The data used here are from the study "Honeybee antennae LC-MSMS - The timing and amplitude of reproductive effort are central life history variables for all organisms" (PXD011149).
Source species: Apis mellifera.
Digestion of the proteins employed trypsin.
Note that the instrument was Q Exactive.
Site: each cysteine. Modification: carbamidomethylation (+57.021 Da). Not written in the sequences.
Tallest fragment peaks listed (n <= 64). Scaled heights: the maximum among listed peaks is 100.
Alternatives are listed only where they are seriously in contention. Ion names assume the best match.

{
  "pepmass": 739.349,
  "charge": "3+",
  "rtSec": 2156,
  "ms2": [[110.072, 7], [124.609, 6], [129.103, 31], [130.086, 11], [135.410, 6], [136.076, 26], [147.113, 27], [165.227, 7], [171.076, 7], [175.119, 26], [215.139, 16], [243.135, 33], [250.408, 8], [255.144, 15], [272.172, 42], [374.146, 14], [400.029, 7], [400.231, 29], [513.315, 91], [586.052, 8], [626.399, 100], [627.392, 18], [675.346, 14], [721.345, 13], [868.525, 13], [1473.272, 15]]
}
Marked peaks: y1 = 175.119 | y2 = 272.172 | y3 = 400.231 | y4 = 513.315 | y5 = 626.399 | y7 = 868.525 | b2 = 243.135 | y2-NH3 = 255.144 | a2 = 215.139
Candidate: LEGNCSNEDNTNEILLQPR (probable)
Modified residues: only the fixed ones | Molecular formula: C89H146N28O36S | Intensity explained: 62% | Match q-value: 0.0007 | Source protein: ATP-binding cassette sub-family G member 1 (414051, A0A7M7LPJ7) | Stretches of unproven order: L1-E2, G3-N12, E13-I14